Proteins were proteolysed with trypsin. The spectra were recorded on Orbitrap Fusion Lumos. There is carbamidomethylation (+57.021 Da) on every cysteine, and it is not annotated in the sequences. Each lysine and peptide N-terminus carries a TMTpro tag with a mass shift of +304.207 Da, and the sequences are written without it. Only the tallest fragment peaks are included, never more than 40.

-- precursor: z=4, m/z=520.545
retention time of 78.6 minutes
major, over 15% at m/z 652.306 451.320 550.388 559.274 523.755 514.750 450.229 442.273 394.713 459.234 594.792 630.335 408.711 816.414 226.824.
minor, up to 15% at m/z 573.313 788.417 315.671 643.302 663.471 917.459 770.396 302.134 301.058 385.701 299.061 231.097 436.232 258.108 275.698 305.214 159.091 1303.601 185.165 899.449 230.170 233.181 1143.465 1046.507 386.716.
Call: HMGWTEAADLIVK
Certainty: 0.99
Other candidates: none
Monoisotopic mass: 2078.1480 Da
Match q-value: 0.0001
Marked peaks: 159.091 = imm(W), 231.097 = int. TE, 258.108 = int. AAD, 275.698 = y2(2+), 302.134 = int. TEA, 305.214 = intact tag, 315.671 = b3(2+), 408.711 = b4(2+), 442.273 = b1, 450.229 = b5-H2O(2+), 451.320 = y1, 459.234 = b5(2+), 514.750 = b6-H2O(2+), 523.755 = b6(2+), 550.388 = y2, 559.274 = b7(2+), 573.313 = b2, 594.792 = b8(2+), 630.335 = b3, 643.302 = b9-H2O(2+), 652.306 = b9(2+), 663.471 = y3, 788.417 = a4, 816.414 = b4, 899.449 = b5-H2O, 917.459 = b5, 1046.507 = b6, 1303.601 = b9